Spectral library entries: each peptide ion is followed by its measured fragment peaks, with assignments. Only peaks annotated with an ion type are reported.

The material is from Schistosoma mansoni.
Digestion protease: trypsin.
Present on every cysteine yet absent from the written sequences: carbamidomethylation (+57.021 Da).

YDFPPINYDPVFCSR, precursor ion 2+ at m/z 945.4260
#1 133.043 / 4 <imm C(cam)>
#2 136.075 / 19 <imm Y>
#3 169.133 / 4 <internal PV-CO>
#4 175.119 / 14 <y1>
#5 183.149 / 12 <internal PI-CO>
#6 185.092 / 6 <internal DP-CO>
#7 197.128 / 4 <internal PV>
#8 211.144 / 6 <internal PI>
#9 213.087 / 4 <internal DP>
#10 228.134 / 4 <internal IN>
#11 245.127 / 4 <y2-NH3>
#12 251.102 / 6 <a2>
#13 279.096 / 9 <b2>
#14 308.197 / 4 <internal PPI>
#15 325.187 / 6 <internal PIN>
#16 422.182 / 3 <y3>
#17 422.240 / 4 <internal PPIN>
#18 569.253 / 5 <y4>
#19 700.332 / 17 <internal PPINYD>
#20 748.348 / 4 <y6-NH3>
#21 765.373 / 100 <y6>
#22 880.396 / 12 <y7>
#23 1043.466 / 7 <y8>
#24 1157.500 / 19 <y9>
#25 1270.583 / 4 <y10>
#26 1271.595 / 6 <y10 isotope>
#27 1367.641 / 28 <y11>
#28 1464.705 / 56 <y12>
Probability: 0.99